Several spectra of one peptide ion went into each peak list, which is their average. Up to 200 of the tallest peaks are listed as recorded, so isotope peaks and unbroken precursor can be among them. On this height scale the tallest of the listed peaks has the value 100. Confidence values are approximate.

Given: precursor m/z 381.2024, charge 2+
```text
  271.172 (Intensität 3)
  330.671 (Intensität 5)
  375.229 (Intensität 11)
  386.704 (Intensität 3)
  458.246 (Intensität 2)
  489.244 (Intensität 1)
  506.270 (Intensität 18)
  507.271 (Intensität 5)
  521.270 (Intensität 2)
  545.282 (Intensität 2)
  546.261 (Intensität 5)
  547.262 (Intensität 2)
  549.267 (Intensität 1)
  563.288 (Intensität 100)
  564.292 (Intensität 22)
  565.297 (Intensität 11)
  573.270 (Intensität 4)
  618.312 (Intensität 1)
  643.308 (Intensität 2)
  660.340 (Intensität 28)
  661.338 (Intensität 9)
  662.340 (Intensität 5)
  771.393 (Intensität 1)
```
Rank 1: TPGMSLR - firm
PTMs: none
Elemental formula: C31H56N10O10S
Bond coverage: 4 of 6
Assignments:
375.229 → y_3
506.270 → y_4
563.288 → y_5
660.340 → y_6
330.671 → y_6++
271.172 → y_2-NH3
489.244 → y_4-NH3
545.282 → y_5-H2O
546.261 → y_5-NH3
643.308 → y_6-NH3
507.271 → y_4 isotope
547.262 → y_5-NH3 isotope
564.292 → y_5 isotope
565.297 → y_5 2nd isotope
661.338 → y_6 isotope
662.340 → y_6 2nd isotope

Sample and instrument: The sample comes from Zea mays. Precursors were fragmented using CID.